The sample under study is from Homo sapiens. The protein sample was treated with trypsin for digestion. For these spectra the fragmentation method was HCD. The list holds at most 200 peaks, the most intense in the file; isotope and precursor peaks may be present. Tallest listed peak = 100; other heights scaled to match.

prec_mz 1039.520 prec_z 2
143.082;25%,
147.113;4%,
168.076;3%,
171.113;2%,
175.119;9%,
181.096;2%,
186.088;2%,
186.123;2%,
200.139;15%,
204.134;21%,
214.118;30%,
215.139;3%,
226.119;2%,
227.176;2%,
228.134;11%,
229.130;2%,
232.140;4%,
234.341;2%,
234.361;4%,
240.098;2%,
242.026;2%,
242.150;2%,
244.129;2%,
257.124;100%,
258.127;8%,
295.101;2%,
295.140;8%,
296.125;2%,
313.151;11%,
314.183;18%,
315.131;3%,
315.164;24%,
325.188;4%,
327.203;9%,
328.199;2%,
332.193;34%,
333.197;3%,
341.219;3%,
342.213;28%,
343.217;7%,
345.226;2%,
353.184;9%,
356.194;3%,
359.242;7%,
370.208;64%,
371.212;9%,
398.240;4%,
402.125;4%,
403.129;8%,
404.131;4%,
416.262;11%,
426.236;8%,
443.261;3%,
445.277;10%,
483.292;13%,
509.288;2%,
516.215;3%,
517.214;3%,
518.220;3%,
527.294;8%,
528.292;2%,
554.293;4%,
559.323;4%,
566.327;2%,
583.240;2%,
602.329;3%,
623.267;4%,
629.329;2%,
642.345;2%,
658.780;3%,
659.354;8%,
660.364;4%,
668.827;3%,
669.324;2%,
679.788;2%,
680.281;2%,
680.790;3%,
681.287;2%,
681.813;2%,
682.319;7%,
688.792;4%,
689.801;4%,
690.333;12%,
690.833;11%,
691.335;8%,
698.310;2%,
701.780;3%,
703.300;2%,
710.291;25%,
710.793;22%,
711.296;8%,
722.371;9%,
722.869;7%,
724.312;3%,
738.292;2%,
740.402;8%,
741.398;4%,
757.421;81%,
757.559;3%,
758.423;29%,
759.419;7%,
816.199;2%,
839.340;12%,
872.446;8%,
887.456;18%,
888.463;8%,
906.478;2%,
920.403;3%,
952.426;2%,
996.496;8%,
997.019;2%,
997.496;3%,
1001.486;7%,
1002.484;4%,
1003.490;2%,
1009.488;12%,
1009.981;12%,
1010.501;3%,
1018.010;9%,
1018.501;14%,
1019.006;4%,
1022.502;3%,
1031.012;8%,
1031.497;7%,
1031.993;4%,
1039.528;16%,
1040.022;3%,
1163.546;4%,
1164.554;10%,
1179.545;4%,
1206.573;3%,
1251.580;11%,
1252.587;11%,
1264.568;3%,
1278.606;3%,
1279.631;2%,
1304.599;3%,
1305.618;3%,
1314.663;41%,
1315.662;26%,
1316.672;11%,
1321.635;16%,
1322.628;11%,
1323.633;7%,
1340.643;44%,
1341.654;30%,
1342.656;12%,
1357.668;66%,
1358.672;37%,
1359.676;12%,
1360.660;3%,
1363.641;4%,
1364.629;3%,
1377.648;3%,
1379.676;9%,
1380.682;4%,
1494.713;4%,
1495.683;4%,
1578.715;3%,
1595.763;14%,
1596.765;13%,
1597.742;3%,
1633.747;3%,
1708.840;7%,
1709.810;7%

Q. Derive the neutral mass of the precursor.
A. Neutral mass: 2077.025 Da; formula: (m/z − 1.00728) × 2.

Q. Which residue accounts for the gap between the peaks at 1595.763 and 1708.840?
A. The match is leucine or isoleucine (L/I): gap 113.077, residue mass 113.084.

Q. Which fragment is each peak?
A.
mz,ion
143.082,b1
147.113,y1
186.088,internal-QG
186.123,y2-H2O
200.139,internal-NI-CO
204.134,y2
215.139,internal-LT
227.176,internal-IL
228.134,internal-NI
229.130,a2
240.098,b2-NH3
242.150,internal-IQ
244.129,internal-DK
257.124,b2
258.127,b2 M+1
295.140,internal-PTN-H2O
313.151,internal-PTN
314.183,y3-H2O
315.164,y3-NH3
332.193,y3
333.197,y3 M+1
341.219,internal-NIL
342.213,a3
343.217,a3 M+1
353.184,b3-NH3
356.194,internal-NIQ
370.208,b3
371.212,b3 M+1
426.236,internal-PTNI
445.277,y4
483.292,b4
554.293,internal-PTNIQ
559.323,y5
566.327,b5-H2O
757.421,y7
758.423,y7 M+1
872.446,y8
1001.486,y9
1002.484,y9 M+1
1003.490,y9 M+2
1031.012,p-NH3^2
1039.528,p^2
1040.022,p^2 M+1
1164.554,y10
1251.580,y11
1252.587,y11 M+1
1304.599,b11-NH3
1321.635,b11
1322.628,b11 M+1
1323.633,b11 M+2
1379.676,y12
1380.682,y12 M+1
1494.713,y13
1578.715,y14-NH3
1595.763,y14
1596.765,y14 M+1
1708.840,y15

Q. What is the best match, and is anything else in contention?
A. (+43.01)-VNILTDKSYEDPTNIQGK - 99%